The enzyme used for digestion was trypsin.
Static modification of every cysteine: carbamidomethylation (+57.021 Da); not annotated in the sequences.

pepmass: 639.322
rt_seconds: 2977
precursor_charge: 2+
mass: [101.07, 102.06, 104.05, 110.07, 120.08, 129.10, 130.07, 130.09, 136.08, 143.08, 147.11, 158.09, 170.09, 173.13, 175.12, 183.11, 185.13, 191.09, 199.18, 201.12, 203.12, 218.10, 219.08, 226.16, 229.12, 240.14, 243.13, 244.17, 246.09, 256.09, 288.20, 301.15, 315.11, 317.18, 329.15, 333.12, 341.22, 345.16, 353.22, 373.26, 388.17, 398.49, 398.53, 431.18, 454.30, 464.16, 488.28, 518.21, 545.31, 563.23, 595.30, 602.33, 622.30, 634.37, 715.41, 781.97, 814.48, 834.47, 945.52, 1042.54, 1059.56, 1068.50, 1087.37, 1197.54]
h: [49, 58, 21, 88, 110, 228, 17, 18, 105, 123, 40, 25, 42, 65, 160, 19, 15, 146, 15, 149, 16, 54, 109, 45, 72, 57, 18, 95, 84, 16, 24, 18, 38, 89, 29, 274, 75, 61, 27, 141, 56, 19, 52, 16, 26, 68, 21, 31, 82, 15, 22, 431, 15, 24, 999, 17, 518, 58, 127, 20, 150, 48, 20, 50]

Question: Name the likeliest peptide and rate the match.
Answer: SMNMVLGGDVVR
Certainty: firm
Next best: none close

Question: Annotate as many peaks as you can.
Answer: {"104.05": "imm(M)", "158.09": "y1-17", "175.12": "y1", "191.09": "a2", "218.10": "MN-28 internal", "219.08": "b2", "246.09": "MN internal", "315.11": "b3-18", "329.15": "GGDV internal", "333.12": "b3", "345.16": "NMV internal", "373.26": "y3", "464.16": "b4", "488.28": "y4", "545.31": "y5", "563.23": "b5", "602.33": "y6", "715.41": "y7", "814.48": "y8", "945.52": "y9", "1042.54": "y10-17", "1059.56": "y10"}

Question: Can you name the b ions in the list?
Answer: b2, b3, b4 and b5.